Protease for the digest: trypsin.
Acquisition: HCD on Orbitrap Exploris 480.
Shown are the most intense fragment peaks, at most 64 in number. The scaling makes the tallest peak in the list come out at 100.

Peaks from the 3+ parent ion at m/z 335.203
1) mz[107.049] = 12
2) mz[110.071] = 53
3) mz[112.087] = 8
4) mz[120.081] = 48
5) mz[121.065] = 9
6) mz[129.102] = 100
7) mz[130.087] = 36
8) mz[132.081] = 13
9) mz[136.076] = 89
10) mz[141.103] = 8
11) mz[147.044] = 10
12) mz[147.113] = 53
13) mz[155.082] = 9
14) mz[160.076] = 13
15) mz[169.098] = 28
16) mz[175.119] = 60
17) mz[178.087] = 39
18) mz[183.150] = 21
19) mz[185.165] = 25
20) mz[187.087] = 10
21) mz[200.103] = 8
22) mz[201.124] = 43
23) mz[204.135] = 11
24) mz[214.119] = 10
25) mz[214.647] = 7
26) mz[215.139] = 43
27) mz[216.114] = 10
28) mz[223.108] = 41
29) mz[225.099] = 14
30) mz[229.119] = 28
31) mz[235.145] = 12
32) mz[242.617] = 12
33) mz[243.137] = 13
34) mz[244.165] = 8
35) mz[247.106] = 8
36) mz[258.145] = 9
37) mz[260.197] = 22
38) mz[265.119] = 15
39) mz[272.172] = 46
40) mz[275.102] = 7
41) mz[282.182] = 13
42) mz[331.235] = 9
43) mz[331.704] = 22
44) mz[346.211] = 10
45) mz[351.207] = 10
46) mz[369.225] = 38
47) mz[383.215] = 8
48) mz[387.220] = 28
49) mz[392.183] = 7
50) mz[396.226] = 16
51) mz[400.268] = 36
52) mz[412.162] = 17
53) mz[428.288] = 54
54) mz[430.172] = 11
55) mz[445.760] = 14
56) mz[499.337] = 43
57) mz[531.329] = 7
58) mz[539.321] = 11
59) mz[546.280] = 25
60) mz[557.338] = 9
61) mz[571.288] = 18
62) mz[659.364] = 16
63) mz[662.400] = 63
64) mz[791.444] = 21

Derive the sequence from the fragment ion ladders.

The precursor at m/z 335.203, charge 3+, has a neutral mass of 1002.587 Da.

y ions, from the C-terminus, starting at water plus a proton (19.018):
y1 175.119: +156.101 = R
y2 272.172: +97.053 = P
y3 400.268: +128.096 = K
y4 499.337: +99.069 = V
y5 662.400: +163.063 = Y
y6 791.444: +129.044 = E
Gap between the last y ion and the whole peptide (MH+): 212.15 = perhaps L/I + V (order unknown)

Result: {212.15}EYVKPR, incomplete where a mass is shown.

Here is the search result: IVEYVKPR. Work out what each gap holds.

212.15 = IV (calculated 212.152)
Whole peptide: calculated 1002.586 Da, measured 1002.587.

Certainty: 99%
Peak annotations: y1+ at 175.119 | y2+ at 272.172 | y3+ at 400.268 | y4+ at 499.337 | y5+ at 662.400 | y5++ at 331.704 | y6+ at 791.444 | y6++ at 396.226 | y7++ at 445.760 | y6-H2O++ at 387.220 | a2+ at 185.165 | internal-VEY at 392.183 | imm. R-NH3 at 112.087 | imm. Y at 136.076